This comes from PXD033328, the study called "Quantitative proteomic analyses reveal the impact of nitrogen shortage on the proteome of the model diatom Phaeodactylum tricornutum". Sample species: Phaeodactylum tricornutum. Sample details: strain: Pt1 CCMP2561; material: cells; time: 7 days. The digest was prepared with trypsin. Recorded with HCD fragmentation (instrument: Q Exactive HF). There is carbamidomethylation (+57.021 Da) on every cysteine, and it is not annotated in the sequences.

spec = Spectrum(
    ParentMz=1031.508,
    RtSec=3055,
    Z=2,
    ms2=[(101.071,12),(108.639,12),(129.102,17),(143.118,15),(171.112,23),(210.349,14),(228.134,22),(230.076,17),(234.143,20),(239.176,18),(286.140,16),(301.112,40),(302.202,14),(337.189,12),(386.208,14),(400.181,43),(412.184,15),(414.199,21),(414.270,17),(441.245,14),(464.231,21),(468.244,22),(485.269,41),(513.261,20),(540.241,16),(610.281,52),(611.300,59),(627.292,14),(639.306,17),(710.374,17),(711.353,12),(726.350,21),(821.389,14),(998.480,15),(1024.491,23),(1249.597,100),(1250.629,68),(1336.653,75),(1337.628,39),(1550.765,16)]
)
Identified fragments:
234.143 y2
464.231 y4
611.300 y5
710.374 y6
1024.491 y9
1249.597 y11
1336.653 y12
171.112 b2
286.140 b3
400.181 b4
513.261 b5
129.102 y1-H2O
821.389 y7-NH3
610.281 b6-NH3
143.118 a2
485.269 a5
228.134 internal-NI
230.076 internal-DN
301.112 internal-ADN
412.184 internal-PQGE
414.199 internal-ADNI
441.245 internal-NINV
540.241 internal-PQGEQ
639.306 internal-PQGEQV
101.071 imm(Q)
Proposed peptide: VADNINVSPQGEQVFTESK, secure, 99%
Modifications: none
Explained intensity: 70%
Bond coverage: 11 of 18
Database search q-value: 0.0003
Protein: Uncharacterized protein (PTTT1_LOCUS10215, A0A8J9SY60)
Precursor neutral mass: 2061.001 Da
Residues whose order the peaks leave open: V1-A2, N6-V7, P9-Q10, G11-Q13, T16-E17, S18-K19